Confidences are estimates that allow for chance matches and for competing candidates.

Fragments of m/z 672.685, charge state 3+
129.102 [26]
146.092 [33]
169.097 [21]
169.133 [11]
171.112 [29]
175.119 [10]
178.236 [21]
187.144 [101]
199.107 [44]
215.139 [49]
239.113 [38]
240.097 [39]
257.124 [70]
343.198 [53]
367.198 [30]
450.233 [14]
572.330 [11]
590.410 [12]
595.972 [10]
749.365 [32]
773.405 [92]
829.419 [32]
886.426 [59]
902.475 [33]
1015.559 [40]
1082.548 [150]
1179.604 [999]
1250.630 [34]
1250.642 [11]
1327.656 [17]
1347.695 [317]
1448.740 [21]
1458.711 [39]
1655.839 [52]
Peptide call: TLQQPTPAPPVHQNQFGR
Probability correct: 99%
PTMs: none
Explained intensity: 84%
Protein match: Serine/arginine repetitive matrix protein 1-like (LOC113503657, A0A7E5WMZ1)
Taxon: Trichoplusia ni
Precursor neutral mass: 2015.033 Da
Residues the ladder does not order: T1-L2, P10-V11, Q13-G17
Peaks accounted for: 1179.604 -> y10; 1347.695 -> y12; 1082.548 -> y9; 187.144 -> a2; 773.405 -> y14++; 257.124 -> internal QQ; 886.426 -> y7; 343.198 -> b3; 1655.839 -> y15-H2O; 215.139 -> b2; 199.107 -> internal PT; 749.365 -> y6; 367.198 -> internal PTPA; 171.112 -> internal PT-CO; 169.097 -> internal PA; 1448.740 -> y13; 1250.642 -> y11; 175.119 -> y1

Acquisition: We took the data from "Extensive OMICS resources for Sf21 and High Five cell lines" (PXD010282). The study's record names Spodoptera frugiperda and Trichoplusia ni. Recorded for this sample: strain: High Five; material: cells; extract: tryptic peptides, high pH reversed-phase prefractionated; method: MaxQuant Andromeda peak list, HCD FTMS. Protease for the digest: trypsin. Fragment peaks have been charge-reduced to 1+ wherever their charge could be determined.